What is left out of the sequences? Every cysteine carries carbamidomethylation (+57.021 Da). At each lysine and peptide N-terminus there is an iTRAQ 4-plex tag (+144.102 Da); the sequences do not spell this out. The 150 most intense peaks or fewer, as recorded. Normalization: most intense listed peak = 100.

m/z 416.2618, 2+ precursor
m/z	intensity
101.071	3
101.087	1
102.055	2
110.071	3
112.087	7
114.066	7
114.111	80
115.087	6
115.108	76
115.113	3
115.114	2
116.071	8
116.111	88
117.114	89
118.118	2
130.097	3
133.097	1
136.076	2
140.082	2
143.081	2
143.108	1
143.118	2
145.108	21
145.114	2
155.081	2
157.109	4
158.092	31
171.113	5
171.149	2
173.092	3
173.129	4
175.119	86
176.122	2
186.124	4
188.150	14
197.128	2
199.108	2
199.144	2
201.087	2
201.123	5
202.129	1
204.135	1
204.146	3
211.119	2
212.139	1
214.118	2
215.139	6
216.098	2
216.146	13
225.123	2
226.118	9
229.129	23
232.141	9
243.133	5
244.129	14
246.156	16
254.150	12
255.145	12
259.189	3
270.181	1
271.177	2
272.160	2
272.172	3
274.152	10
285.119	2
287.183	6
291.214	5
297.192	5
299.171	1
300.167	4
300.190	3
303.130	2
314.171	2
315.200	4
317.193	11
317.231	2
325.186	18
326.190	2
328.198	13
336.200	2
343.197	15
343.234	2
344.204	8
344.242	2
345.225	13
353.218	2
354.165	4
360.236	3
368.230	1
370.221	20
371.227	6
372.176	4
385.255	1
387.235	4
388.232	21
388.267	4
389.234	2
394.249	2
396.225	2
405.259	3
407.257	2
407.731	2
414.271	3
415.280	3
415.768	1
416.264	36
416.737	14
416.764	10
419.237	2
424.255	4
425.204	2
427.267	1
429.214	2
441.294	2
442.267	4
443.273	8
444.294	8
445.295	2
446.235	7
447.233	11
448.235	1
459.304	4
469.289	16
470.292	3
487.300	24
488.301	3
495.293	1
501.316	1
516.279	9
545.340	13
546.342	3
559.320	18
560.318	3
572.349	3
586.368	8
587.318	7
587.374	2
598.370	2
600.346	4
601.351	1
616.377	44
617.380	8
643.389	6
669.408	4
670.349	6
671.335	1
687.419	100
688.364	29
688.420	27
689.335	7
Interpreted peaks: 175.119 -> y1 +R | 246.156 -> y2 +A | 345.225 -> y3 +V | 444.294 -> y4 +V | 545.340 -> y5 +T | 616.377 -> y6 +A | 216.146 -> b1 +A | 287.183 -> b2 +A | 388.232 -> b3 +T | 487.300 -> b4 +V | 586.368 -> b5 +V | 157.109 -> y1-H2O | 158.092 -> y1-NH3 | 229.129 -> y2-NH3 | 328.198 -> y3-NH3 | 427.267 -> y4-NH3 | 598.370 -> y6-H2O | 370.221 -> b3-H2O | 469.289 -> b4-H2O | 188.150 -> a1 | 259.189 -> a2 | 360.236 -> a3 | 459.304 -> a4 | 407.257 -> parent-H2O^2+ | 416.264 -> parent^2+ | 143.118 -> int VA-CO | 155.081 -> int AT-H2O | 171.113 -> int VA | 171.149 -> int VV-CO | 173.092 -> int AT | 173.129 -> int TV-CO | 199.144 -> int VV | 201.123 -> int TV | 254.150 -> int ATV-H2O | 270.181 -> int VVA | 272.160 -> int ATV | 300.190 -> int TVV | 371.227 -> int ATVV | 112.087 -> Imm-R-NH3 | 145.108 -> whole tag | 114.111 -> tag reporter | 115.108 -> tag reporter | 115.113 -> tag reporter | 115.114 -> tag reporter | 116.111 -> tag reporter | 117.114 -> tag reporter | 118.118 -> tag reporter 13C | 176.122 -> y1 13C | 389.234 -> b3 13C | 416.764 -> parent^2+ 13C | 445.295 -> y4 13C | 470.292 -> b4-H2O 13C | 488.301 -> b4 13C | 546.342 -> y5 13C | 587.374 -> b5 13C | 617.380 -> y6 13C
Best hit: AATVVAR, near certain
Modifications: only the fixed ones
Precursor error: -0.6 ppm
Intensity explained: 62%
Bond coverage: 6 of 6
Measured neutral mass: 830.509 Da
Stretches of unproven order: none

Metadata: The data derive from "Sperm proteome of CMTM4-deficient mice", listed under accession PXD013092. Sample species: Mus musculus. Sample conditions: material: sperm; itraq mix: Cmtm4 knockout and wild type. Proteins were digested with trypsin. MS used: Q Exactive.